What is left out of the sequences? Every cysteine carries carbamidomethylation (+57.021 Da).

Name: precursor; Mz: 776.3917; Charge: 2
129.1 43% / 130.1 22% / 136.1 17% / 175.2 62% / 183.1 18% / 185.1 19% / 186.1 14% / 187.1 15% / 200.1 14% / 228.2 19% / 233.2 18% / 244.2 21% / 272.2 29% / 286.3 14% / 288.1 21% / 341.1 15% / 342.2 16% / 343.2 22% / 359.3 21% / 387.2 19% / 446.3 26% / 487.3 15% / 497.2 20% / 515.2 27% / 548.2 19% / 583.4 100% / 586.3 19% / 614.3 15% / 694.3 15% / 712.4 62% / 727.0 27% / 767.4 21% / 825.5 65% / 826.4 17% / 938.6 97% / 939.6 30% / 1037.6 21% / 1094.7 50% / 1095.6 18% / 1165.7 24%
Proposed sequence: VGDDAGVLLEHGVDR
How sure: 0.99
Mods: none | Chemical formula: C65H106N20O24 | Calculated mass: 1550.7689 Da | Error: -0.0 ppm | Share of listed intensity explained: 78% | Bonds covered: 11 of 14 | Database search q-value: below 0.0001 | From protein: Glycerate kinase (MSMEG_2528, A0QVC7) | Species: Mycolicibacterium smegmatis | Observed mass: 1550.769 Da
Peak annotations:
129.1	a2
175.2	y1
244.2	a3
272.2	b3
359.3	a4
387.2	b4
446.3	y4
487.3	a6
497.2	b6-H2O
515.2	b6
548.2	y10 2+
583.4	y5
586.3	a7
614.3	b7
694.3	y6-H2O
712.4	y6
727.0	y14 2+
767.4	prec-H2O 2+
825.5	y7
826.4	y7 iso1
938.6	y8
939.6	y8 iso1
1037.6	y9
1094.7	y10
1095.6	y10 iso1
1165.7	y11

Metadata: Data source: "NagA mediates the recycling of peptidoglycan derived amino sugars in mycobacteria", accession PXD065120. Organism of origin: Mycolicibacterium smegmatis. Sample conditions: material: whole cells; medium: Middlebrook 7H9; time: mid-exponential phase (OD600 0.8); genotype: nagA deletion mutant. Digestion was done with trypsin. For these measurements the instrument was Orbitrap Fusion. The fragment scans are low resolution (about ±0.5 m/z).